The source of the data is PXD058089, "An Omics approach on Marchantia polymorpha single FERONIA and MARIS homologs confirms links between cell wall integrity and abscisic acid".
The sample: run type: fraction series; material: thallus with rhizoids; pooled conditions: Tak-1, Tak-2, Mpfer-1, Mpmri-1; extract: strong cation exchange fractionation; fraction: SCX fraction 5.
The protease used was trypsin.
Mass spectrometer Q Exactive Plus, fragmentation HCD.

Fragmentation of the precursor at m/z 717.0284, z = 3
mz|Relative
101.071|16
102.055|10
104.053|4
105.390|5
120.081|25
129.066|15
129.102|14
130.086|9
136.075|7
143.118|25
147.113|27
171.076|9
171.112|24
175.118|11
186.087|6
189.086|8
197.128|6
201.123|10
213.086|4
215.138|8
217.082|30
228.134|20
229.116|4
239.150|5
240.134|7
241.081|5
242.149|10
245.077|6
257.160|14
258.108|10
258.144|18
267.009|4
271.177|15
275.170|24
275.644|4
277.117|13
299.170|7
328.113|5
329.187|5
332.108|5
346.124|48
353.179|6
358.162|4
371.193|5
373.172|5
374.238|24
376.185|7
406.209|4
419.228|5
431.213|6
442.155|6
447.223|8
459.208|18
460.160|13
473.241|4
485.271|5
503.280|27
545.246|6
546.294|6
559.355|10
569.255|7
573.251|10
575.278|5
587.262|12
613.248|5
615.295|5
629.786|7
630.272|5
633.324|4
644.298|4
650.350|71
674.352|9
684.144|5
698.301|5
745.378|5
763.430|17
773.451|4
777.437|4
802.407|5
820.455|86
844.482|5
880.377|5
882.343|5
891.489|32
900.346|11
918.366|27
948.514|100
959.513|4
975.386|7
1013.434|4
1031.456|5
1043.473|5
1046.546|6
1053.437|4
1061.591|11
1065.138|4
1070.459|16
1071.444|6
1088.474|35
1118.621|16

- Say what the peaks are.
  y1 +K = 147.113, y2 +Q = 275.170, y3 +V = 374.238, y4 +E = 503.280, y5 +F = 650.350, y6 +L = 763.430, y7 +G = 820.455, y8 +A = 891.489, y9 +G = 948.514, y10 +L = 1061.591, y11 +G = 1118.621, b2 +TD = 217.082, b3 +E = 346.124, b4 +I = 459.208, b5 +Q = 587.262, b8 +ESD = 918.366, b9 +I = 1031.456, b10 +G = 1088.474, y1-18 = 129.102, y1-17 = 130.086, y2-18 = 257.160, y2-17 = 258.144, y4-18 = 485.271, y5-17 = 633.324, b3-18 = 328.113, b5-18 = 569.255, b6-18 = 698.301, b8-18 = 900.346, b9-18 = 1013.434, b10-18 = 1070.459, b10-17 = 1071.444, a2 = 189.086, a4 = 431.213, int GA = 129.066, int IG-28 = 143.118, int IG = 171.112, int GAG = 186.087, int DI-28 = 201.123, int VQ = 228.134, int DI = 229.116, int IQ = 242.149, int DE = 245.077, int QE = 258.108, int FE = 277.117, int GLGA = 299.170, int ESD = 332.108, int EIQ-18 = 353.179, int DEI = 358.162, int EIQ = 371.193, int SDIG = 373.172, int FEV = 376.185, int GLFE = 447.223, imm(Q) = 101.071, imm(E) = 102.055, imm(F) = 120.081

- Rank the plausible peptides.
  TDEIQESDIGLGAGLFEVQK
Probability correct: 99%